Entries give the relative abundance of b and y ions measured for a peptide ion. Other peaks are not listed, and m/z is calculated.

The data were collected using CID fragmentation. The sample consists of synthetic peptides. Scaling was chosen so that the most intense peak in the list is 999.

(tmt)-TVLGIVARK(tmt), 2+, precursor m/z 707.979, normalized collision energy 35
331.22	392	b_1
376.28	820	y_1
430.29	606	b_2
493.34	71	y_7++
520.34	250	b_8++
532.38	107	y_2
543.37	749	b_3
600.39	856	b_4
603.41	178	y_3
702.48	178	y_4
713.48	178	b_5
812.54	214	b_6
815.57	143	y_5
872.59	999	y_6
883.58	143	b_7
985.67	749	y_7
1039.68	500	b_8
1084.74	500	y_8

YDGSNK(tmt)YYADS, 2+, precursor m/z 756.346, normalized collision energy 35
279.10	20	b_2
292.11	20	y_3
336.12	10	b_3
423.15	20	b_4
447.73	20	b_6++
455.18	80	y_4
529.26	70	b_7++
537.19	60	b_5
545.27	20	y_7++
588.79	60	y_8++
610.79	150	b_8++
617.30	110	y_9++
618.24	130	y_5
646.31	360	b_9++
674.81	10	y_10++
703.82	999	b_10++
894.45	250	b_6
975.50	60	y_6
1057.52	270	b_7
1089.54	40	y_7
1220.58	80	b_8
1233.59	10	y_9
1291.62	10	b_9

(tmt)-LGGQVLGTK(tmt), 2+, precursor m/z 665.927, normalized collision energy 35
343.25	350	b_1
376.28	340	y_1
400.28	170	b_2
457.30	170	b_3
477.32	200	y_2
534.34	999	y_3
585.36	699	b_4
647.43	859	y_4
684.42	619	b_5
746.50	400	y_5
797.51	649	b_6
854.53	170	b_7
874.56	90	y_6
931.58	200	y_7
955.58	170	b_8
988.60	799	y_8

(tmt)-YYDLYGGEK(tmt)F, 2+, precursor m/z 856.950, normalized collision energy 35
393.23	110	b_1
523.34	170	y_2
556.30	80	b_2
652.39	20	y_3
671.32	999	b_3
709.41	80	y_4
766.43	290	y_5
774.41	430	b_9++
784.41	210	b_4
929.49	210	y_6
947.47	140	b_5
1004.49	60	b_6
1042.58	719	y_7
1061.51	30	b_7
1157.60	120	y_8
1190.56	120	b_8
1320.67	110	y_9

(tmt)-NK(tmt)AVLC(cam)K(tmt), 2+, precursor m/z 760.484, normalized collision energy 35
344.21	150	b_1
374.73	10	y_4++
376.28	729	y_1
436.29	140	b_4++
492.83	80	b_5++
536.31	879	y_2
572.85	140	b_6++
588.88	500	y_6++
649.39	999	y_3
701.47	849	b_2
748.46	350	y_4
772.51	529	b_3
819.50	599	y_5
871.58	909	b_4
984.66	609	b_5
1144.69	270	b_6
1176.75	190	y_6

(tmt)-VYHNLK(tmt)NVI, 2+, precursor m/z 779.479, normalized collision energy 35
329.24	150	b_1
492.30	170	b_2
533.83	20	y_7++
607.38	270	b_6++
615.36	50	y_8++
629.36	110	b_3
664.40	709	b_7++
702.47	160	y_4
713.93	999	b_8++
743.40	110	b_4
815.56	80	y_5
856.49	60	b_5
929.60	200	y_6
1066.66	210	y_7
1213.75	20	b_6
1229.72	270	y_8

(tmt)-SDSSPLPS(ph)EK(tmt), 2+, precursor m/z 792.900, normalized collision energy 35
317.20	50	b_1
376.28	470	y_1
432.23	549	b_2
490.26	30	y_6++
505.32	400	y_2
519.26	130	b_3
533.77	20	y_7++
577.29	20	y_8++
606.29	529	b_4
634.80	60	y_9++
672.32	240	y_3
703.35	80	b_5
769.37	430	y_4
816.43	999	b_6
882.45	120	y_5
913.48	20	b_7
979.51	230	y_6
1066.54	60	y_7
1080.48	30	b_8
1153.57	150	y_8
1209.52	80	b_9
1268.60	20	y_9

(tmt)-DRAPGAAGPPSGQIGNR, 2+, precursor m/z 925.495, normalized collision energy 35
345.20	30	b_1
459.27	60	y_4
501.30	50	b_2
572.34	40	b_3
644.35	10	y_6
696.37	40	b_13++
726.41	10	b_5
731.38	10	y_7
753.40	999	y_16++
781.42	20	b_15++
797.45	20	b_6
828.43	10	y_8
838.44	90	b_16++
868.48	40	b_7
982.51	30	y_10
1053.54	20	y_11
1181.60	10	y_13
1206.64	10	b_11
1278.65	140	y_14
1349.69	90	y_15
1391.72	10	b_13
1675.87	40	b_16

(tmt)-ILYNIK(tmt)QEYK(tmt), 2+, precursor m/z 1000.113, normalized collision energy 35
343.25	440	b_1
376.28	320	y_1
456.34	549	b_2
539.34	779	y_2
577.35	60	y_5++
602.40	60	b_6++
619.40	380	b_3
633.89	160	y_6++
666.43	90	b_7++
668.38	290	y_3
690.92	170	y_7++
730.95	330	b_8++
733.44	779	b_4
772.45	470	y_8++
796.44	529	y_4
812.48	400	b_9++
828.99	669	y_9++
846.53	500	b_5
1153.70	999	y_5
1203.79	539	b_6
1266.78	380	y_6
1331.85	320	b_7
1380.83	809	y_7
1460.89	859	b_8
1543.89	699	y_8
1623.95	400	b_9
1656.97	729	y_9

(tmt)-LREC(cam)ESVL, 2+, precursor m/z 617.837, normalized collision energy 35
231.17	20	y_2
343.25	20	b_1
394.72	40	b_4++
459.24	210	b_5++
499.36	30	b_2
502.76	849	b_6++
552.29	999	b_7++
628.40	40	b_3
788.43	20	b_4
892.42	30	y_7
917.47	40	b_5
1004.50	150	b_6
1103.57	60	b_7

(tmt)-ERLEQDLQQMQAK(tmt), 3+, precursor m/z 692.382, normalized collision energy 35
258.16	30	b_2++
359.21	40	b_1
376.28	220	y_1
379.22	70	b_4++
443.25	30	b_5++
447.31	360	y_2
500.77	999	b_6++
515.31	40	b_2
557.31	170	b_7++
575.37	290	y_3
595.82	20	y_8++
621.34	470	b_8++
628.40	20	b_3
659.85	20	y_9++
685.37	300	b_9++
706.41	220	y_4
750.89	340	b_10++
757.44	30	b_4
780.92	10	y_11++
814.92	360	b_11++
834.47	110	y_5
850.44	120	b_12++
858.97	50	y_12++
885.50	30	b_5
962.53	60	y_6
1000.53	70	b_6
1075.61	170	y_7
1113.61	40	b_7
1241.67	60	b_8
1369.73	20	b_9

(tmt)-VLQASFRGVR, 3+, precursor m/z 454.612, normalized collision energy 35
175.12	400	y_1
244.16	31	y_4++
274.19	31	y_2
317.69	154	y_5++
329.24	430	b_1
331.21	461	y_3
361.21	61	y_6++
396.73	92	y_7++
442.32	845	b_2
460.76	92	y_8++
487.31	61	y_4
516.31	292	b_7++
517.30	753	y_9++
544.82	645	b_8++
570.38	707	b_3
594.36	999	b_9++
634.38	31	y_5
641.42	369	b_4
721.41	31	y_6
728.45	169	b_5
792.45	31	y_7
875.52	31	b_6
1031.62	31	b_7
1033.59	31	y_9

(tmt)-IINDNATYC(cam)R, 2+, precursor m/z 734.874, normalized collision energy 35
335.15	20	y_2
343.25	270	b_1
456.34	170	b_2
498.21	40	y_3
563.75	30	y_9++
570.38	90	b_3
599.26	40	y_4
670.30	60	y_5
685.41	999	b_4
784.34	999	y_6
799.45	70	b_5
870.49	120	b_6
899.37	70	y_7
971.54	150	b_7
1013.41	250	y_8
1126.49	490	y_9
1134.60	90	b_8
1294.63	90	b_9

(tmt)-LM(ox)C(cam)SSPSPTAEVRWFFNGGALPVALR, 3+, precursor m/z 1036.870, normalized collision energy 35
851.98	999	y_15++
853.53	222	y_9
1008.47	111	b_7
1143.11	444	y_21++
1186.63	111	y_22++
1221.08	111	b_20++
1230.15	111	y_23++
1261.71	111	y_12
1277.61	222	b_10
1310.16	222	y_24++
1383.68	222	y_25++
1406.65	111	b_11
1467.75	111	b_25++